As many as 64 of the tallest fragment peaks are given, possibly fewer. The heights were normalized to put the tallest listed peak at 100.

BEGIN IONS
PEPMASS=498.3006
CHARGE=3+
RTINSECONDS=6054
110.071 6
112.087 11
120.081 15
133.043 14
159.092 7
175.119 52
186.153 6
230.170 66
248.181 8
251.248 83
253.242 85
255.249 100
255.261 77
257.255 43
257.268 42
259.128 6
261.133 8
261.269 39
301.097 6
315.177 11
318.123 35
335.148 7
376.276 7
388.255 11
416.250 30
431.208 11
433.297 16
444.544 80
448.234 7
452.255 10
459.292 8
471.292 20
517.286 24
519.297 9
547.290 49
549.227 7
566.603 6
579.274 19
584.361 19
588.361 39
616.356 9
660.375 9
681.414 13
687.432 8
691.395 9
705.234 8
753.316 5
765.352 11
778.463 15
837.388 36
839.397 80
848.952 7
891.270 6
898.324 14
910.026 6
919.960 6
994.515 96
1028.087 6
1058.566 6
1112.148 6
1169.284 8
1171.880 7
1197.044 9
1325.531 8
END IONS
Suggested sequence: RFVNVVPTFGK[TMT6plex] (moderate, 75%)
Precursor neutral mass: 1491.880 Da
Identified fragments: 230.170 tag ion, 588.361 a5, 517.286 b4, 433.297 y2, 120.081 imm. F, 778.463 y5, 681.414 y4, 112.087 imm. R-NH3, 660.375 y10-NH3++, 616.356 b5, 376.276 y1

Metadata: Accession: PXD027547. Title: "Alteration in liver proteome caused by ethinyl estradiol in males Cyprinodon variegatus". Taxon: Cyprinodon variegatus. Recorded for this sample: run type: fraction series; material: liver; sex: male; TMT mix: 5 ethinyl estradiol 100 ng/L pools and 5 solvent control (DMSO) pools; time: 7 days exposure. Digestion enzyme: trypsin. The measurements were made on LTQ Orbitrap Elite.